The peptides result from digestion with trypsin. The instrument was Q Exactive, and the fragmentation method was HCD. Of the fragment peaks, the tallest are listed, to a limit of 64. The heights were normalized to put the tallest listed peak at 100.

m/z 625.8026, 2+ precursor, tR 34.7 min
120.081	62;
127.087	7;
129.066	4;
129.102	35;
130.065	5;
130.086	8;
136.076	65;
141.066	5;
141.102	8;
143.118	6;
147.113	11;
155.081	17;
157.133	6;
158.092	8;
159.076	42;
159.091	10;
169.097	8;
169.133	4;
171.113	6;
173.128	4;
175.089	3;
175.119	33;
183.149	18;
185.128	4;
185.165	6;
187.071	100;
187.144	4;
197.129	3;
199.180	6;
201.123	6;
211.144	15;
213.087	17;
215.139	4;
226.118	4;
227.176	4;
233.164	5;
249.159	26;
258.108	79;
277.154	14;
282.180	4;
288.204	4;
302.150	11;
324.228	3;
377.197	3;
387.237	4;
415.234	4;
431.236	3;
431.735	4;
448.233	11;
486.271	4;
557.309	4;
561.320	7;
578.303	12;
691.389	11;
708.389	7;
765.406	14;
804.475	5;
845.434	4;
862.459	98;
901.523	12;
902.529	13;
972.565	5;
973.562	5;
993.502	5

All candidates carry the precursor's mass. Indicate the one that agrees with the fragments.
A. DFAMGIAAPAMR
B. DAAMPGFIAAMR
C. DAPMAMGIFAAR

B = DAAMPGFIAAMR. b and y ions matched to peaks: 2 for A, 11 for B and 3 for C.

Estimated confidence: 99%
Fragment ions:
175.119 → y1
377.197 → y3
448.233 → y4
561.320 → y5
708.389 → y6
765.406 → y7
862.459 → y8
431.735 → y8++
993.502 → y9
187.071 → b2
258.108 → b3
158.092 → y1-NH3
845.434 → y8-NH3
159.076 → a2
127.087 → PG-CO internal
155.081 → PG internal
157.133 → IA-CO internal
185.128 → IA internal
302.150 → PGF internal
415.234 → PGFI internal
486.271 → PGFIA internal
557.309 → PGFIAA internal
120.081 → immonium F